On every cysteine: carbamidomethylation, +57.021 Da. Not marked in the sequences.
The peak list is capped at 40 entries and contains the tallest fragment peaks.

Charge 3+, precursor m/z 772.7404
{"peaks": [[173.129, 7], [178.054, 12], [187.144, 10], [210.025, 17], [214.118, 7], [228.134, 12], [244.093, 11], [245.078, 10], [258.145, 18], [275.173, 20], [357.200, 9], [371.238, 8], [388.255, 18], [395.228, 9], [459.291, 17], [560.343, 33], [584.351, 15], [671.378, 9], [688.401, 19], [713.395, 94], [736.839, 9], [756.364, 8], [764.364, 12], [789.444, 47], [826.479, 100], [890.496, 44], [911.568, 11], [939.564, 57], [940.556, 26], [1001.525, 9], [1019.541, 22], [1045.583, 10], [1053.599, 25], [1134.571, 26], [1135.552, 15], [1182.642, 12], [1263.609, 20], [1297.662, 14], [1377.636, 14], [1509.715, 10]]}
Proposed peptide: TLRNVEILNEDETTQTALQK 50% or TIRNVEILNEDETTQTALQK 50%
Annotated peaks (first sequence):
m/z 187.144: a2
m/z 214.118: int(NV)
m/z 228.134: int(LN)
m/z 244.093: int(NE)
m/z 245.078: int(ED)
m/z 258.145: y2-NH3
m/z 275.173: y2
m/z 357.200: b6^2
m/z 371.238: b3
m/z 388.255: y3
m/z 395.228: y7^2
m/z 459.291: y4
m/z 560.343: y5
m/z 584.351: b5
m/z 671.378: y6-NH3
m/z 688.401: y6
m/z 713.395: b6
m/z 789.444: y7
m/z 826.479: b7
m/z 890.496: y8
m/z 911.568: a8
m/z 939.564: b8
m/z 1001.525: y9-H2O
m/z 1019.541: y9
m/z 1053.599: b9
m/z 1134.571: y10
m/z 1182.642: b10
m/z 1263.609: y11
m/z 1297.662: b11
m/z 1377.636: y12

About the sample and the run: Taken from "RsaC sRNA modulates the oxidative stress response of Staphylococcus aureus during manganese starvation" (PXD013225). Sample organism: Staphylococcus aureus. Sample details: material: cytoplasmic proteins; method: label-free nanoLC-MS/MS. The digestion used trypsin.